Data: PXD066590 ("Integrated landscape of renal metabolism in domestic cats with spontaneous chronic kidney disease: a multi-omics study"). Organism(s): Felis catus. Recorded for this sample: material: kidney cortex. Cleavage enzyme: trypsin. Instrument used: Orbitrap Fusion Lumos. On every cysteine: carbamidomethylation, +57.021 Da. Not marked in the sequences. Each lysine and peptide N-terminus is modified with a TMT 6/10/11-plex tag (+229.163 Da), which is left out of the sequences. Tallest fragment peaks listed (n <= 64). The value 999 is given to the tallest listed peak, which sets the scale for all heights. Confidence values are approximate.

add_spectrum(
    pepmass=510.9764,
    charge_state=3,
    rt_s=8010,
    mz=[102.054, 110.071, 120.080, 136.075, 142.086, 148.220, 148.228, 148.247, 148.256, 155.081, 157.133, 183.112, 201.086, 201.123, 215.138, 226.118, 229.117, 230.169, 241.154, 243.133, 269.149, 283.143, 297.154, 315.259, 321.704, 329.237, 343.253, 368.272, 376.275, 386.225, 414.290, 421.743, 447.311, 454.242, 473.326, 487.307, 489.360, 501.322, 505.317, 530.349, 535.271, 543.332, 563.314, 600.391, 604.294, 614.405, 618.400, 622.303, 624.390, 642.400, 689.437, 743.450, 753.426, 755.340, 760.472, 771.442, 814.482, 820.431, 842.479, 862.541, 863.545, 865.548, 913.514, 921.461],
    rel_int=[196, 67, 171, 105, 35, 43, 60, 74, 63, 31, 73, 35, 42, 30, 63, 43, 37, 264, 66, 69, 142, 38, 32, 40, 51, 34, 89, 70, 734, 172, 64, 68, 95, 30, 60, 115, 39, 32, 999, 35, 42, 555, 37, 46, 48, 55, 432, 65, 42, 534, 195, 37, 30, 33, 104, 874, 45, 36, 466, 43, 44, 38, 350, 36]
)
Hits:
1. LAEVEAALEK - 0.99
PTMs: only the fixed ones | Chemical formula: C63[13C]8H121N13[15N]2O21 | Matched intensity: 75% | Cleavages seen: 9 of 9 | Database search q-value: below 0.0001 | Source protein: Plectin (PYGM, A0ABI7VTX6) | Residues: 1748-1757 | Organism: Felis catus | Precursor neutral mass: 1529.907 Da
Peaks accounted for: imm E = 102.054 | internal AE = 201.086 | internal EV-CO = 201.123 | internal LE-CO = 215.138 | internal EV = 229.117 | tag ion = 230.169 | internal LE = 243.133 | a1+ = 315.259 | b1+ = 343.253 | y1+ = 376.275 | b2+ = 414.290 | y2-H2O+ = 487.307 | y2+ = 505.317 | b3+ = 543.332 | y3-H2O+ = 600.391 | a4+ = 614.405 | y3+ = 618.400 | b4-H2O+ = 624.390 | b4+ = 642.400 | y4+ = 689.437 | y5-NH3+ = 743.450 | b5-H2O+ = 753.426 | y5+ = 760.472 | b5+ = 771.442 | a6+ = 814.482 | b6+ = 842.479 | b7+ = 913.514